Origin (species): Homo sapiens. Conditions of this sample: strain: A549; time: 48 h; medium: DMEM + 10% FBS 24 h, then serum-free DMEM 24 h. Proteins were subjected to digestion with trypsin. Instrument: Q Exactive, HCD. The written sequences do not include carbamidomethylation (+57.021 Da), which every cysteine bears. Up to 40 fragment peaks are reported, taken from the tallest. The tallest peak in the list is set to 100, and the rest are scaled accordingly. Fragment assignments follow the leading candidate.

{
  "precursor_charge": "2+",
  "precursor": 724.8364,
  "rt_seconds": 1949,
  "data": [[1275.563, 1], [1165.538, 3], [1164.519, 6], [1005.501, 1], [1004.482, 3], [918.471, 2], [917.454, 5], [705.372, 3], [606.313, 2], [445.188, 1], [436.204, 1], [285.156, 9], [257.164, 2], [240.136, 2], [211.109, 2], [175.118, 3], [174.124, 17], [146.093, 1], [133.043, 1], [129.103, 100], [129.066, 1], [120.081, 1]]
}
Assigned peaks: 175.118 -> y1; 1004.482 -> y8; 1164.519 -> y9; 285.156 -> b3; 445.188 -> b4; 211.109 -> b2-NH3; 257.164 -> a3; 133.043 -> imm. C(cam)
Top hit: QVGCDHDYVSLR (90%)
Mods: only the fixed ones; Elemental formula: C60H93N19O21S; Calculated monoisotopic mass: 1447.6514 Da; Intensity explained: 17%; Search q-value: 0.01; Observed mass: 1447.658 Da; Stretches of unproven order: Q1-G3, D5-L11